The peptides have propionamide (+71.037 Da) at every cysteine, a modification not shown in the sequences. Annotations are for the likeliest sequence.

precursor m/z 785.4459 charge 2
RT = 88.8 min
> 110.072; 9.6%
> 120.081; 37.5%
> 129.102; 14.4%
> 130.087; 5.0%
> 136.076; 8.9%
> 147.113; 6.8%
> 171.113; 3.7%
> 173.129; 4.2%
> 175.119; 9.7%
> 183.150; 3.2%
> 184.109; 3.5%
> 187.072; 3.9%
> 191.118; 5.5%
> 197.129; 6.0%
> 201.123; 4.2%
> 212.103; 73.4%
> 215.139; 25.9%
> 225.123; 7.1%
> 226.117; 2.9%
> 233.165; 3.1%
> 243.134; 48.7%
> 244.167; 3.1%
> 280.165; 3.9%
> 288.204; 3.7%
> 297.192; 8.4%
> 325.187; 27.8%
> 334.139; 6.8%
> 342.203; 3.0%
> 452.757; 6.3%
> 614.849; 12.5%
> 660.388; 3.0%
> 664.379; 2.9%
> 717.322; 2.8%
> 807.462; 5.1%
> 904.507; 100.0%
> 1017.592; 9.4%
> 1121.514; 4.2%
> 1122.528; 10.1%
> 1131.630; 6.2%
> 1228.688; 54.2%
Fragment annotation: 175.119 y1, 288.204 y2, 660.388 y5, 807.462 y6, 904.507 y7, 452.757 y7++, 1017.592 y8, 1131.630 y9, 1228.688 y10, 614.849 y10++, 664.379 y11++, 243.134 b2, 342.203 b3, 225.123 b2-H2O, 215.139 a2, 184.109 int. PN-CO, 197.129 int. VP, 212.103 int. PN, 325.187 int. PNI, 120.081 imm(F)
Top hit: ELVPNIPFQMLLR
Estimated probability: 99%
Modified residues: none; Organism: Bos taurus; Precursor neutral mass: 1568.877 Da

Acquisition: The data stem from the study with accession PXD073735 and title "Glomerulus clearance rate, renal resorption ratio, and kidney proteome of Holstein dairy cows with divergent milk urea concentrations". The sample was obtained from Bos taurus. Recorded for this sample: strain: German Holstein; material: kidney cortex and medulla; medium: total mixed ration, 15% crude protein. Proteolytic enzyme: trypsin. Spectra were acquired on Q Exactive HF.